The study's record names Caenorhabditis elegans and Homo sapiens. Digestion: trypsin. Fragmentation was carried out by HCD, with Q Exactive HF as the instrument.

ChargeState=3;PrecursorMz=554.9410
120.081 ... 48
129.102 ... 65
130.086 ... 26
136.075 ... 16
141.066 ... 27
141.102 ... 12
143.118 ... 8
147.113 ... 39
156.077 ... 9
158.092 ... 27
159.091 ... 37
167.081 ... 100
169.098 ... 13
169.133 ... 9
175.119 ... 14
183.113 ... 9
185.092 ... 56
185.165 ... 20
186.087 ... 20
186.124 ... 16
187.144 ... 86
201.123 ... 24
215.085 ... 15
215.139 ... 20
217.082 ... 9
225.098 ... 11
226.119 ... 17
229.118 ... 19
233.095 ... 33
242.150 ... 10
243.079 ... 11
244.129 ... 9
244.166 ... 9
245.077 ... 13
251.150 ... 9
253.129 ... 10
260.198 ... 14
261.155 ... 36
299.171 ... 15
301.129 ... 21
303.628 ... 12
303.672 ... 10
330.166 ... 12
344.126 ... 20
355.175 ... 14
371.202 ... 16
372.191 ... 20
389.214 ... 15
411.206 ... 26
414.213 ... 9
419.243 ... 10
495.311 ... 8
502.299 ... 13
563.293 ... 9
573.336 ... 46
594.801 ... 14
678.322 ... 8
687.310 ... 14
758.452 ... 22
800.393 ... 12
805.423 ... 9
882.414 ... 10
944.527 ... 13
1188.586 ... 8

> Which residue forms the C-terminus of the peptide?
Lysine (K).

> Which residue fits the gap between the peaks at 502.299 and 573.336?
Delta = 71.037; match: alanine (A) (residue mass 71.037).

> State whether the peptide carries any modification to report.
Yes, it is modified: carbamidomethylation on K8.

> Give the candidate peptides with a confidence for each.
#1 EMTLDEWK[+57.0215]AIQNK [90%]

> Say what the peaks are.
y1-H2O (129.102) | y1-NH3 (130.086) | y1 (147.113) | Imm-W (159.091) | a2 (233.095) | b2-H2O (243.079) | y2-NH3 (244.129) | y2 (261.155) | int TLD (330.166) | b3-H2O (344.126) | y3-H2O (371.202) | y3-NH3 (372.191) | y3 (389.214) | y4 (502.299) | y5 (573.336) | y9^2 (594.801) | y6 (758.452) | y7 (944.527) | y9 (1188.586)